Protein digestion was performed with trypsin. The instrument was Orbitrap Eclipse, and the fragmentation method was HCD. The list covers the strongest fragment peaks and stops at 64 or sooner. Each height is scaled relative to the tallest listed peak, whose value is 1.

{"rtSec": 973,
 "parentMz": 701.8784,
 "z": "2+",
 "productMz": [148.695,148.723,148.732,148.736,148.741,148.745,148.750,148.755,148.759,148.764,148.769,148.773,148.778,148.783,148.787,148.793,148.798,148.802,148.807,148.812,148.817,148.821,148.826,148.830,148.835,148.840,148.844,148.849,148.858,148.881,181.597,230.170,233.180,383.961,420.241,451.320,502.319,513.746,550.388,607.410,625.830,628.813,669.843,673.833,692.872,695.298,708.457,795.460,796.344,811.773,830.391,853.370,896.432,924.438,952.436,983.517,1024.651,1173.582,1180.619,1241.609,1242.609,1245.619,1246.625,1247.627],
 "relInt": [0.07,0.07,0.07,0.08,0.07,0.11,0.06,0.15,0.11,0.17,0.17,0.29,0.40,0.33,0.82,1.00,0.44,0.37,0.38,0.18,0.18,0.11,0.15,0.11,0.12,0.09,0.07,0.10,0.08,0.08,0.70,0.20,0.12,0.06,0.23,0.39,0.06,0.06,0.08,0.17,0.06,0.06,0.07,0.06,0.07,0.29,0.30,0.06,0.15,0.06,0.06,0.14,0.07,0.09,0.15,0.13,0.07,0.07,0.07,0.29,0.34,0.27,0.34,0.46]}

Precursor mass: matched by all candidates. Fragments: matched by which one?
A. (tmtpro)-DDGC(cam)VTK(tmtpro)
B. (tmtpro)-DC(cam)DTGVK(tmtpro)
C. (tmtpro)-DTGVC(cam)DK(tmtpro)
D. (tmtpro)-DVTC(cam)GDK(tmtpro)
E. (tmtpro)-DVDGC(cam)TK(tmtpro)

B, peptide (tmtpro)-DC(cam)DTGVK(tmtpro). Ion matches (b and y): 4 for A, 10 for B, 4 for C, 4 for D and 4 for E.

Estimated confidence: 0.99
Peak annotations: 451.320 [y1], 550.388 [y2], 607.410 [y3], 708.457 [y4], 983.517 [y6], 420.241 [b1], 695.298 [b3], 796.344 [b4], 853.370 [b5], 952.436 [b6], 924.438 [a6], 692.872 [precursor-H2O 2+]